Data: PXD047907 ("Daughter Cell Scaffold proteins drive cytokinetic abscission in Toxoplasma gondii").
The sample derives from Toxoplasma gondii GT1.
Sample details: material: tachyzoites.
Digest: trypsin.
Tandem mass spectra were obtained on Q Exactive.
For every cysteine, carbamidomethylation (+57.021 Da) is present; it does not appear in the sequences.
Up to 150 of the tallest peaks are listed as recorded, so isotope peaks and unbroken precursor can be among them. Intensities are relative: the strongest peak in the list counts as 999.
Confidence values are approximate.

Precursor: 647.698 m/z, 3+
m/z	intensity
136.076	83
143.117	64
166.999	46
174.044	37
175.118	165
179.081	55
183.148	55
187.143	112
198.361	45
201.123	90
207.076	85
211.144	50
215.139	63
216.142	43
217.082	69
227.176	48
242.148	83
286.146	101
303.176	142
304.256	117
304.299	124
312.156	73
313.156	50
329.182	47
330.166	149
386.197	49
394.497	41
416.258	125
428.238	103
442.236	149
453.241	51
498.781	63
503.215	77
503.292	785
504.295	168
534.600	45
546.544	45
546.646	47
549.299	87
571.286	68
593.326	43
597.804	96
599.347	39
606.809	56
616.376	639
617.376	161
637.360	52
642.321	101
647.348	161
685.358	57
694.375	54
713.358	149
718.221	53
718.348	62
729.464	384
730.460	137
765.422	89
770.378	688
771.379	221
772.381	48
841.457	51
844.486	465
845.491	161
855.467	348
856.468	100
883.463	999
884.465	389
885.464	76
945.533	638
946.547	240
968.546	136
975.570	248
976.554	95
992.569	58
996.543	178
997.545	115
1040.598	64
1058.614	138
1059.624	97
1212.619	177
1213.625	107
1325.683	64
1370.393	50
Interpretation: GLRDEAAGLLTDLLSLQR
Posterior probability: 99%
Next best: n/a
Modifications: none | Intensity explained: 78% | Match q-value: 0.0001 | From protein: Apoptosis antagonizing transcription factor (TGGT1_312618, S7USN3) | Organism: Toxoplasma gondii | Precursor neutral mass: 1940.072 Da
Fragment annotation: 175.118 (y1), 303.176 (y2), 416.258 (y3), 503.292 (y4), 616.376 (y5), 729.464 (y6), 844.486 (y7), 945.533 (y8), 1058.614 (y9), 442.236 (b4), 571.286 (b5), 286.146 (b5++), 642.321 (b6), 713.358 (b7), 770.378 (b8), 883.463 (b9), 996.543 (b10), 498.781 (b10++), 549.299 (b11++), 1212.619 (b12), 606.809 (b12++), 1325.683 (b13), 599.347 (y5-NH3), 1040.598 (y9-H2O), 597.804 (b12-H2O++), 143.117 (a2), 685.358 (a7), 855.467 (a9), 968.546 (a10), 187.143 (internal LT-CO), 201.123 (internal LS), 215.139 (internal LT), 217.082 (internal TD), 227.176 (internal LL), 242.148 (internal LQ), 312.156 (internal LTD-H2O), 329.182 (internal SLQ), 330.166 (internal LTD), 504.295 (y4 M+1), 617.376 (y5 M+1), 771.379 (b8 M+1), 772.381 (b8 M+2), 845.491 (y7 M+1), 856.468 (a9 M+1), 884.465 (b9 M+1), 885.464 (b9 M+2), 997.545 (b10 M+1), 1059.624 (y9 M+1), 1213.625 (b12 M+1)